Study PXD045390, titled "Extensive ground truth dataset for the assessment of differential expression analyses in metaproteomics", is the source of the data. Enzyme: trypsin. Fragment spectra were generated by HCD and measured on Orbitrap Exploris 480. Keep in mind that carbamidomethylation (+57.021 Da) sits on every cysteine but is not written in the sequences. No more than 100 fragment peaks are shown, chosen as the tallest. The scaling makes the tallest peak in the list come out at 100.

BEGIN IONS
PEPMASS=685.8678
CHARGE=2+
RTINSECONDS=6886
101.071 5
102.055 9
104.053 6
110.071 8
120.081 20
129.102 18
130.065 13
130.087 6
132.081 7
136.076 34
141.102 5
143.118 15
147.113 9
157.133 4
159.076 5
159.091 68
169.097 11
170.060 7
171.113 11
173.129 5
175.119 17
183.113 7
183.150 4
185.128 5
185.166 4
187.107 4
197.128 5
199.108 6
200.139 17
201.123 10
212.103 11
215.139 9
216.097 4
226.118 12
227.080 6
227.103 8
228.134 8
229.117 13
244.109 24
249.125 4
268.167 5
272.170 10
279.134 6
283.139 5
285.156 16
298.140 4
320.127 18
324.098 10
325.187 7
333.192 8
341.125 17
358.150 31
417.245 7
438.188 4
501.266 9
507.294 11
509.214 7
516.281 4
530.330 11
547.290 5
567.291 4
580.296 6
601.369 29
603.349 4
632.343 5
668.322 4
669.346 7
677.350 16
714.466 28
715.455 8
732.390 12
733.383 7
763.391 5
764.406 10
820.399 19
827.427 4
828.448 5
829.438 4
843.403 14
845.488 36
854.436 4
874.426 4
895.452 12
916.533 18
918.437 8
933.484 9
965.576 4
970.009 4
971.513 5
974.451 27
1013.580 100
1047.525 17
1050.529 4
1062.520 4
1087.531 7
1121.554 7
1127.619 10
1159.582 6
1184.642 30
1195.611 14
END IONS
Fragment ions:
y1	175.119
y3	417.245
y4	530.330
y5	601.369
y7	845.488
y8	916.533
y9	1013.580
y9++	507.294
y10	1127.619
y11	1184.642
b2	244.109
b3	358.150
b3-NH3	341.125
b5-NH3	509.214
parent-NH3++	677.350
internal-NPA	283.139
E immonium	102.055
M immonium	104.053
W immonium	159.091
Top hit: WGNPAMIALLER - very high, 99%
Chemical formula: C62H99N17O16S
Calculated mass: 1369.7176 Da
Matched intensity: 39%
Bond coverage: 9 of 11
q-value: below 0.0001
Order not shown by the fragments: M6-I7, L10-E11
Another precursor seems to contribute: KVEVFEYPELGMEAVWK [z=3] - y1 147.113, y2 333.192, b5 603.349, y5 632.343, b6 732.390, y7 820.399, b7 895.452, y8 933.484, b9 1121.554, y10 1159.582